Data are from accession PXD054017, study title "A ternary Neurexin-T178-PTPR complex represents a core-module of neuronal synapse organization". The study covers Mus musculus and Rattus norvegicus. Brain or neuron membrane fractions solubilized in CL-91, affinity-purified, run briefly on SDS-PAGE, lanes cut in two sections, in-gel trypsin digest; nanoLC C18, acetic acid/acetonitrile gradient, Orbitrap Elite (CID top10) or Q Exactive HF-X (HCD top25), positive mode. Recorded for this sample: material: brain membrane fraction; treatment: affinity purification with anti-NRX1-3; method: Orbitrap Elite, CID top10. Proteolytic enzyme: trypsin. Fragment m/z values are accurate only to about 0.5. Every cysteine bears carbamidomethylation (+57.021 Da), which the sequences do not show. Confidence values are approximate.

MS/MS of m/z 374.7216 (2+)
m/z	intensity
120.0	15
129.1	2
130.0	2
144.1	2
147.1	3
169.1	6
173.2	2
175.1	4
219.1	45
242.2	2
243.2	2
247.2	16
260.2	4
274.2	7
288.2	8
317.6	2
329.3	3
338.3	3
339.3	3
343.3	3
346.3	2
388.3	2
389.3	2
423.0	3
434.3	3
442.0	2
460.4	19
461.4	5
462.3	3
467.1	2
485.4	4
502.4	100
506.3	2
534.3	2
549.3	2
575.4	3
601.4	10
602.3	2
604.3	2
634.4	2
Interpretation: FVLGAGGK
Chance of being right: 95%
Formula: C35H57N9O9
Monoisotopic mass: 747.4279 Da
Error: +1.0 ppm
Share of listed intensity explained: 65%
Source protein: RCG42010 (rCG_42010, A6JUZ1)
Neutral mass: 747.429 Da
Order not fixed by the main ion series: L3-G7
Peak identities: y1-H2O 129.1 | y1 147.1 | a2 219.1 | b2 247.2 | a5 460.4 | y6-NH3 485.4 | y6 502.4 | y7 601.4